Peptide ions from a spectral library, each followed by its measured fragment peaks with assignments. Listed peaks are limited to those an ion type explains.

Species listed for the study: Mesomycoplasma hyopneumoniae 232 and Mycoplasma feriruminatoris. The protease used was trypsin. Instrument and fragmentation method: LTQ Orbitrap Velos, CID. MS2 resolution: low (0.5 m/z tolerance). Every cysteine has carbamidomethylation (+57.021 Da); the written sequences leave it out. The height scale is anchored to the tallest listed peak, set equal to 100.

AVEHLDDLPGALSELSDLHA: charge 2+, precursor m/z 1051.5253
437.2	9	b_4+
522.3	8	a_5+
542.3	6	y_5+
550.3	12	b_5+
655.4	7	y_6+
665.3	14	b_6+
780.3	42	b_7+
865.4	12	a_8+
871.4	17	y_8+
872.5	10	y_8+ M+1
893.5	61	b_8+
894.4	43	b_8+ M+1
902.3	13	y_17++
984.6	20	y_9+
985.5	10	y_9+ M+1
1112.7	10	y_11+
1113.7	6	y_11+ M+1
1118.6	10	b_11+
1191.6	10	y_12-H2O+
1192.6	9	y_12-H2O+ M+1
1209.7	100	y_12+
1231.7	9	b_12+
1322.8	20	y_13+
1437.8	10	y_14+
1438.8	9	y_14+ M+1
1552.8	12	y_15+
1762.9	6	b_17+
1876.0	7	b_18+
Confidence: almost certain, 99%

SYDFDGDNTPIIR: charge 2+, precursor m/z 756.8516
223.0	13	a_2+
251.0	7	b_2+
288.2	8	y_2+
366.1	32	b_3+
367.1	4	b_3+ M+1
485.2	7	a_4+
498.3	100	y_4+
499.3	23	y_4+ M+1
513.2	6	b_4+
574.5	9	y_10++
599.4	29	y_5+
600.4	10	y_5+ M+1
610.2	6	b_5-H2O+
628.2	15	b_5+
632.0	10	y_11++
685.3	5	b_6+
695.5	9	y_6-H2O+
713.4	33	y_6+
714.4	11	y_6+ M+1
800.4	8	b_7+
828.5	17	y_7+
829.5	6	y_7+ M+1
867.5	7	y_8-H2O+
868.5	10	y_8-NH3+
885.5	70	y_8+
886.5	24	y_8+ M+1
896.3	4	b_8-H2O+
897.3	5	b_8-NH3+
914.4	6	b_8+
982.5	9	y_9-H2O+
983.6	10	y_9-NH3+
997.4	12	b_9-H2O+
998.4	16	b_9-NH3+
999.4	4	b_9-NH3+ M+1
1000.5	67	y_9+
1001.5	28	y_9+ M+1
1015.4	26	b_9+
1016.4	11	b_9+ M+1
1129.6	4	y_10-H2O+
1147.6	24	y_10+
1148.6	11	y_10+ M+1
1244.7	4	y_11-H2O+
1245.7	5	y_11-NH3+
1262.6	24	y_11+
1263.6	12	y_11+ M+1
1320.7	5	b_12-H2O+
1321.6	7	b_12-NH3+
1338.6	10	b_12+
1339.6	7	b_12+ M+1
Confidence: almost certain, 99%